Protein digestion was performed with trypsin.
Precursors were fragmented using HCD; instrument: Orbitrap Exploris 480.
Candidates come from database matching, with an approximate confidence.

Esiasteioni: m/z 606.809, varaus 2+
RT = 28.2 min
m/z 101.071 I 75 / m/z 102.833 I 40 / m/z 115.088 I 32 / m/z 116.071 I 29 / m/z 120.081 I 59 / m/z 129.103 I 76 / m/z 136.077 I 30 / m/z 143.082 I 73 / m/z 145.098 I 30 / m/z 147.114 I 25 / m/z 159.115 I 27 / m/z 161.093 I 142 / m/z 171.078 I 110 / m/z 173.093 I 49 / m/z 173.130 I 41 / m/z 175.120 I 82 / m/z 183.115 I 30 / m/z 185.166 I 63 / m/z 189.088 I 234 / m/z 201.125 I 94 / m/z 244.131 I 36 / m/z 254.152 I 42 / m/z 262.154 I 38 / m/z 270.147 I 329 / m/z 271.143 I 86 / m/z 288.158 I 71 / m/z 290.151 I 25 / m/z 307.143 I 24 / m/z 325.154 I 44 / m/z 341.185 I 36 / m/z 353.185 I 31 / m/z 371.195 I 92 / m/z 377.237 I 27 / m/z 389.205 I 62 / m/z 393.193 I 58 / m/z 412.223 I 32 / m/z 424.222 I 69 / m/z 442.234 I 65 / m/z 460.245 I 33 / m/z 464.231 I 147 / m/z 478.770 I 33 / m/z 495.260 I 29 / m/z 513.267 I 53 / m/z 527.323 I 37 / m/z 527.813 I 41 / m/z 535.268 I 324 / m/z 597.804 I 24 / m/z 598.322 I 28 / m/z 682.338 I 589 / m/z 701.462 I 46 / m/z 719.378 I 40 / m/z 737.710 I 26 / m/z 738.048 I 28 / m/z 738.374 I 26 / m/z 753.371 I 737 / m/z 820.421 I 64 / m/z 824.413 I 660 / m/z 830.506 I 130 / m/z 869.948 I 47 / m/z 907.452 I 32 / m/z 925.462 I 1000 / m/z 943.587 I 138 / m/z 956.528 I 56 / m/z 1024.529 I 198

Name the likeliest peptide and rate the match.
TSVTAAFAAMSR, probability 99%

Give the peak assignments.
115.088 (int. AA-CO) | 120.081 (imm(F)) | 143.082 (int. AA) | 145.098 (int. TA-CO) | 161.093 (a2) | 171.078 (b2-H2O) | 173.093 (int. TA) | 173.130 (int. VT-CO) | 175.120 (y1) | 183.115 (int. VT-H2O) | 189.088 (b2) | 201.125 (int. VT) | 244.131 (int. TAA) | 262.154 (y2) | 270.147 (b3-H2O) | 288.158 (b3) | 290.151 (int. AAF) | 371.195 (b4-H2O) | 389.205 (b4) | 393.193 (y3) | 442.234 (b5-H2O) | 460.245 (b5) | 464.231 (y4) | 513.267 (b6-H2O) | 535.268 (y5) | 597.804 (precursor-H2O 2+) | 682.338 (y6) | 753.371 (y7) | 820.421 (b9) | 824.413 (y8) | 907.452 (y9-H2O) | 925.462 (y9) | 1024.529 (y10)

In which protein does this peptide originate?
(4Fe-4S)-binding protein (C3Y92_04245, A0A4V0YQJ2, Solidesulfovibrio carbinolicus), residues 16 to 27.